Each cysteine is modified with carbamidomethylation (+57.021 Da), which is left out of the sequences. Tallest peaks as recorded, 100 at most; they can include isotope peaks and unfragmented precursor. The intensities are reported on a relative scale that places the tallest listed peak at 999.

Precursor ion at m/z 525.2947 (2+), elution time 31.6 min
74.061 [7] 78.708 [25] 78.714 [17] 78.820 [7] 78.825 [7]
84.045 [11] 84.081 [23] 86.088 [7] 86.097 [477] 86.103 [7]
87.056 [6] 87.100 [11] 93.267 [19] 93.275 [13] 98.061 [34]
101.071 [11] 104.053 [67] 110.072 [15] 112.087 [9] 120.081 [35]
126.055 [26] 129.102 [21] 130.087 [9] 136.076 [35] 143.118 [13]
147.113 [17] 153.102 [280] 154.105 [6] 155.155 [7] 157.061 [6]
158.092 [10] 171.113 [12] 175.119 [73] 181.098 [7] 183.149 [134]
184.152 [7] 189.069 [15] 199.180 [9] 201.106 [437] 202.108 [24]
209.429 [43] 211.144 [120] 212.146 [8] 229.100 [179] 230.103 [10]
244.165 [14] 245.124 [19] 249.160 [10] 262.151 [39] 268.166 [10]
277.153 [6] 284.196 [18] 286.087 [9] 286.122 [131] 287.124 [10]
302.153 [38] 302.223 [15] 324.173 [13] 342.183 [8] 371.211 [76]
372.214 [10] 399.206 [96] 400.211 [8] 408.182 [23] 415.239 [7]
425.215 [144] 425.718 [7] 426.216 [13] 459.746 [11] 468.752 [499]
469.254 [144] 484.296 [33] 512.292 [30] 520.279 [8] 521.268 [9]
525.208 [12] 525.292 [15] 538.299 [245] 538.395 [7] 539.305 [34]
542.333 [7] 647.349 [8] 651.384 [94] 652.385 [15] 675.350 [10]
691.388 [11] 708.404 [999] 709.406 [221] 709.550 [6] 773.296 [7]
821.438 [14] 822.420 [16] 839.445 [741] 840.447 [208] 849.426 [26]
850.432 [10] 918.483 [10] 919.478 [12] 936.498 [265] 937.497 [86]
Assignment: IPMGLLYSR
P(correct): 99%
Chemical formula: C48H80N12O12S
Calculated mass: 1048.5739 Da
Share of listed intensity explained: 88%
Cleavages seen: 8 of 8
Measured neutral mass: 1048.575 Da
Peptide ends: one end was not made by the enzyme
Annotation:
m/z 708.404: y6
m/z 839.445: y7
m/z 468.752: y8²⁺
m/z 86.097: immonium L/I
m/z 201.106: PM-CO internal
m/z 936.498: y8
m/z 538.299: y4
m/z 709.406: y6 iso1
m/z 840.447: y7 iso1
m/z 229.100: PM internal
m/z 469.254: y8²⁺ iso1
m/z 425.215: y3
m/z 183.149: a2
m/z 286.122: PMG internal
m/z 211.144: b2
m/z 399.206: b4
m/z 651.384: y5
m/z 937.497: y8 iso1
m/z 371.211: a4
m/z 175.119: y1
m/z 104.053: immonium M
m/z 262.151: y2
m/z 302.153: MGL internal
m/z 136.076: immonium Y
m/z 539.305: y4 iso1
m/z 484.296: a5
m/z 512.292: b5
m/z 202.108: PM-CO internal iso1
m/z 245.124: y2-NH3
m/z 284.196: GLL internal
m/z 822.420: y7-NH3
m/z 652.385: y5 iso1
m/z 189.069: MG internal
m/z 525.292: parent²⁺
m/z 821.438: y7-H2O
m/z 143.118: GL-CO internal
m/z 324.173: b3-H2O
m/z 426.216: y3 iso1
m/z 171.113: GL internal
m/z 919.478: y8-NH3
m/z 459.746: y8-H2O²⁺
m/z 87.100: immonium L/I iso1
m/z 918.483: y8-H2O
m/z 372.214: a4 iso1
m/z 249.160: LY-CO internal
m/z 230.103: PM internal iso1
m/z 158.092: y1-NH3
m/z 675.350: PMGLLY internal
m/z 287.124: PMG internal iso1
m/z 112.087: immonium R-NH3
m/z 521.268: y4-NH3
m/z 212.146: b2 iso1
m/z 400.211: b4 iso1
m/z 342.183: b3
m/z 415.239: MGLL internal
m/z 184.152: a2 iso1
m/z 277.153: LY internal

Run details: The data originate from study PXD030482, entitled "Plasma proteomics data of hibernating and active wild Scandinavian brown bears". Material from Ursus arctos arctos was analysed. Experimental condition: material: blood plasma (EDTA); extract: 50K MWCO filter permeate. Proteolytic enzyme: trypsin. The fragmentation method was HCD, and the measurements were made on Q Exactive HF.